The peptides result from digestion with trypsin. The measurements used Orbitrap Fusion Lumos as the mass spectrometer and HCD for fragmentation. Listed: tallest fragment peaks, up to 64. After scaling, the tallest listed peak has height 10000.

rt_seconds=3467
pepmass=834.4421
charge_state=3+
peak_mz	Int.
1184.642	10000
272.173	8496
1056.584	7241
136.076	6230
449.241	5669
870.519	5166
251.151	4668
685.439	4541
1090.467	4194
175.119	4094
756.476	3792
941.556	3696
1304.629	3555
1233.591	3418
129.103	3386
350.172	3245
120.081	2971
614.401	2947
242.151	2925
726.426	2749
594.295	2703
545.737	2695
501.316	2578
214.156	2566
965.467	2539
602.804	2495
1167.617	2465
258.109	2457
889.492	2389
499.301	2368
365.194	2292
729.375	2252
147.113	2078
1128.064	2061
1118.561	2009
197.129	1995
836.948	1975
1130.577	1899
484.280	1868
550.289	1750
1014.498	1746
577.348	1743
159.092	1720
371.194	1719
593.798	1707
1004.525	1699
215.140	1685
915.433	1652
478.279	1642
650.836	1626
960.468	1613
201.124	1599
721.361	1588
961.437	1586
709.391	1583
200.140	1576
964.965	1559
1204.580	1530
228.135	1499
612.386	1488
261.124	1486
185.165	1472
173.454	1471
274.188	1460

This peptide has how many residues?
Number of residues: 23.

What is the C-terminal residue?
Arginine (R).

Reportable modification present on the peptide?
No, nothing to report.

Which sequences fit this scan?
1. QLGGKELSYNNIQDANAALNIVR | near certain, 99%

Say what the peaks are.
136.076: imm Y, 175.119: y1, 200.140: internal NI-CO, 201.124: internal LS, 214.156: a2, 228.135: internal NI, 242.151: b2, 274.188: y2, 501.316: y4, 593.798: b11-H2O++, 594.295: b11-NH3++, 602.804: b11++, 614.401: y5, 650.836: b12-NH3++, 685.439: y6, 709.391: b7-NH3, 756.476: y7, 870.519: y8, 941.556: y9, 1056.584: y10, 1167.617: y11-NH3, 1184.642: y11

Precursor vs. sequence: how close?
Referenced to the computed m/z of 834.4417, the error is +0.4 ppm.

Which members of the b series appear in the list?
b2 and b11.

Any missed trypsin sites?
Cleavage did not occur after K5; the total is 1.